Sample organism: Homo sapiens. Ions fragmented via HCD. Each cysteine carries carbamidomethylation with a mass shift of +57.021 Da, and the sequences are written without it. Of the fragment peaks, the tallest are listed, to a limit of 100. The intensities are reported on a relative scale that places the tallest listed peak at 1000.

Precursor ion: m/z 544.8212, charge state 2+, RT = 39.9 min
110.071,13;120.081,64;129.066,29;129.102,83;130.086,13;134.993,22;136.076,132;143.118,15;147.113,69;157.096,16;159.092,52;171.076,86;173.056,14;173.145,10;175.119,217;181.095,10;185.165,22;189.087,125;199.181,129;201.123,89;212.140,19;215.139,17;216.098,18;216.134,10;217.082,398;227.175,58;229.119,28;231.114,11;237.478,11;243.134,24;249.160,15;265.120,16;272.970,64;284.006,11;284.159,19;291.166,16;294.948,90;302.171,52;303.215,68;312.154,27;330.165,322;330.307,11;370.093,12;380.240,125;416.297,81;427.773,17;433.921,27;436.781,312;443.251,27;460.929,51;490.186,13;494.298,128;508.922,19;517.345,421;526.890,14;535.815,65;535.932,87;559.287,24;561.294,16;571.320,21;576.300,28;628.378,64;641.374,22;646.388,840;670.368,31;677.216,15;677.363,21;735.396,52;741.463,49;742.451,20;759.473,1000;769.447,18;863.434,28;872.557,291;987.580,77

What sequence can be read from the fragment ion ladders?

The precursor at m/z 544.8212, charge 2+, has a neutral mass of 1087.628 Da.

Here is the y series, read from the C-terminus and starting from water plus a proton (19.018):
y1 175.119: +156.101 = R
y2 303.215: +128.096 = K
y3 416.297: +113.082 = L/I
y4 517.345: +101.048 = T
y5 646.388: +129.043 = E
y6 759.473: +113.085 = L/I
y7 872.557: +113.084 = L/I
y8 987.580: +115.023 = D
From the last y ion to the intact peptide (MH+): 101.06 = T

b series from the N-terminal end, starting value H+ (1.007):
b2 217.082: +216.075 = maybe D + T, or E + S; order not shown
b3 330.165: +113.083 = L/I
b4 443.251: +113.086 = L/I

Result: TDILETLKR, 1087.624 Da (calculated). These steps cannot tell L from I.

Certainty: high
Annotated peaks: 175.119 = y1+, 189.087 = a2+, 199.181 = int IL-CO, 201.123 = int DI-CO, 215.139 = int TL, 217.082 = b2+, 227.175 = int IL, 229.119 = int DI, 243.134 = int LE, 302.171 = a3+, 303.215 = y2+, 312.154 = b3-H2O+, 330.165 = b3+, 380.240 = y6++, 416.297 = y3+, 427.773 = y7-H2O++, 436.781 = y7++, 443.251 = b4+, 494.298 = y8++, 517.345 = y4+, 535.815 = precursor-H2O++, 628.378 = y5-H2O+, 646.388 = y5+, 741.463 = y6-H2O+, 742.451 = y6-NH3+, 759.473 = y6+, 872.557 = y7+, 987.580 = y8+